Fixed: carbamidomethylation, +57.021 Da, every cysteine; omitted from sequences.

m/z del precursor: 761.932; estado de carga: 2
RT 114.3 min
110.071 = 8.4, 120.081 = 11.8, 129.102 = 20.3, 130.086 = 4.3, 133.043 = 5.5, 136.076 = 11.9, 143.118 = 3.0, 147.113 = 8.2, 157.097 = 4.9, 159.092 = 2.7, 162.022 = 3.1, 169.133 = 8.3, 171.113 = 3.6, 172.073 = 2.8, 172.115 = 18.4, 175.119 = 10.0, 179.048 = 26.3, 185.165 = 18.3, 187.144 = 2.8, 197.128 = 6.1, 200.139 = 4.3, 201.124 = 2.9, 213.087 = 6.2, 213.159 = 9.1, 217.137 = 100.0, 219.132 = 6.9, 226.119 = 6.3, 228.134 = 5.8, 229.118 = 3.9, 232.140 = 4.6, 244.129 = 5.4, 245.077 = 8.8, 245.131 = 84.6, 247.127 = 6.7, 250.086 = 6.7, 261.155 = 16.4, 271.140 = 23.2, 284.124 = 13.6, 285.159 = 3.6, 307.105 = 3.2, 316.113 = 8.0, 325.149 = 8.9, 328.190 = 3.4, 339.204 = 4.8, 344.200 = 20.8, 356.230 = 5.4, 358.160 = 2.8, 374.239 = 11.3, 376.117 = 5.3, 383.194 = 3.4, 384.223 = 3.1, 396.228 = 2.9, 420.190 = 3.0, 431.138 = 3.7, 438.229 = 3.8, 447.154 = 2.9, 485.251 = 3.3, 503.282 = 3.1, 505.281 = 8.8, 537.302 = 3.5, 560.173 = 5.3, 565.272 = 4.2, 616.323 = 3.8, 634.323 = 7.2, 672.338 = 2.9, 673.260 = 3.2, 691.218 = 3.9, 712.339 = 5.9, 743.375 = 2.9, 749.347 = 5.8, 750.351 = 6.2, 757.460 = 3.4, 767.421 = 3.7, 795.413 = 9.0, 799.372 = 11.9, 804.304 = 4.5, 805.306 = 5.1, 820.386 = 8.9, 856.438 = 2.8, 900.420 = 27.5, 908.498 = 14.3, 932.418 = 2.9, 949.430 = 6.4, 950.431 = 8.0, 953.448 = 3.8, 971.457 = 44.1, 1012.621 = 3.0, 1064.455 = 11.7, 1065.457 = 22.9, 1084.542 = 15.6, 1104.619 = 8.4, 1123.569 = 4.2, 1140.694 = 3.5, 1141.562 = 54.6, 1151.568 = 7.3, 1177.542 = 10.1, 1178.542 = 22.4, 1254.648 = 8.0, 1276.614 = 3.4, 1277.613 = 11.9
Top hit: DPAVQAAILAQLNAK [fairly high, 90%]
Mods: none; Share of listed intensity explained: 8%; Protein's organism: Mus musculus; Neutral mass: 1521.849 Da; Order not fixed by the main ion series: D1-P2, A6-I8, L9-A14
Peak labels: y(1)-H2O 129.102 | y(1)-NH3 130.086 | y(1) 147.113 | y(2)-H2O 200.139 | y(2)-NH3 201.124 | b(2) 213.087 | b(3) 284.124 | b(4) 383.194 | b(6)-NH3 565.272 | y(7) 757.460 | y(10) 1012.621 | y(11) 1140.694
Probable second peptide in the scan: VGNLGLATSFFNER, charge 2, m/z 762.89; its peaks: b(2) 157.097 | y(1) 175.119 | b(3) 271.140 | b(4) 384.223 | y(5) 712.339 | y(6) 799.372 | y(7) 900.420 | y(8) 971.457 | y(9) 1084.542 | y(10) 1141.562 | y(11) 1254.648

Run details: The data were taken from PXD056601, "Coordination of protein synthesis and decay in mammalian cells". The sample was obtained from Mus musculus. Digest: trypsin. Fragment spectra were generated by HCD and measured on Orbitrap Exploris 480.